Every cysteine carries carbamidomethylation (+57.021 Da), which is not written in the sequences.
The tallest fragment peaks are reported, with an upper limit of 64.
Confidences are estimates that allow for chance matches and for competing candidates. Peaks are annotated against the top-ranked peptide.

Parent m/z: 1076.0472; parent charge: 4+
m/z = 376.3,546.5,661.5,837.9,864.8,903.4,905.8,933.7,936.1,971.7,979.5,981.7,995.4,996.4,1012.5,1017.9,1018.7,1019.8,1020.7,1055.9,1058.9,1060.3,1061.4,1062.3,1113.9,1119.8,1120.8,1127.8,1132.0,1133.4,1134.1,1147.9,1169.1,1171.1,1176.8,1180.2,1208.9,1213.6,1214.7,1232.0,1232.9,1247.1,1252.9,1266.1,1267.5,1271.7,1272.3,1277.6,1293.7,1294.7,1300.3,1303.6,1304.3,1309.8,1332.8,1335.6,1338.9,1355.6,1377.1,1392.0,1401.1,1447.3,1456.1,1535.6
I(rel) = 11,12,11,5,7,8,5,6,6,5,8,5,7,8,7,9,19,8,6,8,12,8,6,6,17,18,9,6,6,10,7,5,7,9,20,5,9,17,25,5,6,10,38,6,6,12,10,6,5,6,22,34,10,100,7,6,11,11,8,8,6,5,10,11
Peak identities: 376.3 -> y3, 546.5 -> y5, 661.5 -> y6, 903.4 -> y8, 995.4 -> y18^2, 1018.7 -> y9, 1019.8 -> y9 iso1, 1119.8 -> y10, 1120.8 -> y10 iso1, 1147.9 -> b22-18^2, 1213.6 -> b23^2, 1214.7 -> y11-18, 1232.9 -> y11, 1267.5 -> y23^2, 1271.7 -> b36^3, 1277.6 -> b24^2, 1456.1 -> b27^2
Possible peptides:
1. VRELVVQAGNTGTQDKATDLQSIQDEISALTDEIDGISNR with an M+1 precursor (20%)
2. VRELVVQAGNTGTQDKATDLQ(deam)SIQDEISALTDEIDGISNR (15%)
3. VRELVVQ(deam)AGNTGTQDKATDLQSIQDEISALTDEIDGISNR (15%)
4. VRELVVQAGNTGTQ(deam)DKATDLQSIQDEISALTDEIDGISNR (15%)
Observed mass: 4300.160 Da (M+1 peak)

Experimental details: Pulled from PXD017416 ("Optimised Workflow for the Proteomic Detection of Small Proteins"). Sample: Bacillus subtilis subsp. subtilis str. 168. Digest: trypsin. Peptides were fragmented with CID. The fragment scans are low resolution (about ±0.5 m/z).